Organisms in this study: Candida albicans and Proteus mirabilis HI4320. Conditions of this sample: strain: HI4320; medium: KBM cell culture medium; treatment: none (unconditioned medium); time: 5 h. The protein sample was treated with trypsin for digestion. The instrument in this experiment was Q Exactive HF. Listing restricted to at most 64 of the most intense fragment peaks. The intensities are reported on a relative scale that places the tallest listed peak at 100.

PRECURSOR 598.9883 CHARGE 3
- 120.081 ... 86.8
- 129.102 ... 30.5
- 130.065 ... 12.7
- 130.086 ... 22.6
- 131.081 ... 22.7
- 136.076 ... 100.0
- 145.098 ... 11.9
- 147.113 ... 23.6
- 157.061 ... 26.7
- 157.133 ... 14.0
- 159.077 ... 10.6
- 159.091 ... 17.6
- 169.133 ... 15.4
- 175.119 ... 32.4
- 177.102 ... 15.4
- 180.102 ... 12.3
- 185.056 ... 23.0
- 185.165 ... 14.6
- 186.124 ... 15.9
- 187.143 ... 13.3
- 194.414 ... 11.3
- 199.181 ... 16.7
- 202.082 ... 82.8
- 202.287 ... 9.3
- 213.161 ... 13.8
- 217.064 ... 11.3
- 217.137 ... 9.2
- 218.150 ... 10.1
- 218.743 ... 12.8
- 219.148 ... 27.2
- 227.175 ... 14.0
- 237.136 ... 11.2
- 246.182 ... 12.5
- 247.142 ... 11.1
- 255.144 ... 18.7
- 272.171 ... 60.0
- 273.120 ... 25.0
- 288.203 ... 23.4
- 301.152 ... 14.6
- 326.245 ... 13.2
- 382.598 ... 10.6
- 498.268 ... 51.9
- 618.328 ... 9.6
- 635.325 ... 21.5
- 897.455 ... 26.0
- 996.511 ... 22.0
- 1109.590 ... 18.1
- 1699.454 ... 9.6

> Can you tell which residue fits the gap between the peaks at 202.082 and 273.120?
A gap of 71.038 fits alanine (A), residue mass 71.037.

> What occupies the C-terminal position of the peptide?
Arginine (R).

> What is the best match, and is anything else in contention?
SNASNVLLVYVHPEPR (high)

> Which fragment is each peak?
131.081 internal-AS-CO | 136.076 imm Y | 159.077 internal-AS | 175.119 y1 | 185.056 b2-NH3 | 185.165 internal-VL-CO | 199.181 internal-LL-CO | 202.082 b2 | 213.161 internal-VL | 227.175 internal-LL | 237.136 internal-VH | 255.144 y2-NH3 | 272.171 y2 | 273.120 b3 | 301.152 internal-SNV | 326.245 internal-VLL | 498.268 y4 | 635.325 y5 | 897.455 y7 | 996.511 y8

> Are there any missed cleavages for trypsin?
Zero missed sites.

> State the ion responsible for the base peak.
The peak at m/z 136.076 is imm Y: the immonium ion of tyrosine.